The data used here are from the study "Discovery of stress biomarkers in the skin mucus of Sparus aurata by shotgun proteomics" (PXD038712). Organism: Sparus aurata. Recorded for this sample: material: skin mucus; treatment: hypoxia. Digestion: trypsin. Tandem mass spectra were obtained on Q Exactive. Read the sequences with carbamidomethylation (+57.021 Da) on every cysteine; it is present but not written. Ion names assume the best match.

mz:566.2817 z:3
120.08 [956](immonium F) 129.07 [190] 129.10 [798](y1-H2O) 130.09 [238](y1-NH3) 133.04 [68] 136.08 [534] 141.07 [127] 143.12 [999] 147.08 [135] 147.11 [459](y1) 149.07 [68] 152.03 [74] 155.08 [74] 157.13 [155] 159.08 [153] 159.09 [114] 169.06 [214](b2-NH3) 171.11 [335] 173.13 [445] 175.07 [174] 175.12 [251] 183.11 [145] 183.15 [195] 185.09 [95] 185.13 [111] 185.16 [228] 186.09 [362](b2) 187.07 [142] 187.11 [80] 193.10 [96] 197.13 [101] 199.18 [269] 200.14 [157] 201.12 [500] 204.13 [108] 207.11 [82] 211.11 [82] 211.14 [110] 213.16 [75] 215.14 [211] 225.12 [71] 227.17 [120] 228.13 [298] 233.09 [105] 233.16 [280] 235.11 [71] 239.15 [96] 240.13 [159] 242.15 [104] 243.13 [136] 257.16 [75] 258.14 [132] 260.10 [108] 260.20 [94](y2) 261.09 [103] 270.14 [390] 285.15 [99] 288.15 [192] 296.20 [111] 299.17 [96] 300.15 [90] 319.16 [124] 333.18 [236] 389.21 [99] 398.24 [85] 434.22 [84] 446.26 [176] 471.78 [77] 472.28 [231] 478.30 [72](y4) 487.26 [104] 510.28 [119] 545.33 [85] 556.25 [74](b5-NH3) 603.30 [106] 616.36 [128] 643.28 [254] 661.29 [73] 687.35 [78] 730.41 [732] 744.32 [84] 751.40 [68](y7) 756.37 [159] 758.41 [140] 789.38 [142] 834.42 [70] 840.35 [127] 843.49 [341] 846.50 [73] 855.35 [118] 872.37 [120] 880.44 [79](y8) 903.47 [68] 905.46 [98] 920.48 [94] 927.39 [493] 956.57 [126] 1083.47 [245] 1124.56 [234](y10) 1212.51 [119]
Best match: GQMQKPFEDASFALK (almost certain)
Modified residues: none | Formula: C76H117N19O23S | Calculated monoisotopic mass: 1695.8290 Da | Mass error: -3.4 ppm | Bond coverage: 7 of 14 | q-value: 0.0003 | Measured neutral mass: 1695.823 Da
Probably co-isolated: SSLINAVIGEK [z=2] - b2 175.07, b3 288.15, y3 333.18, y4 446.26, y5 545.33, y6 616.36, y7 730.41, y8 843.49, y9 956.57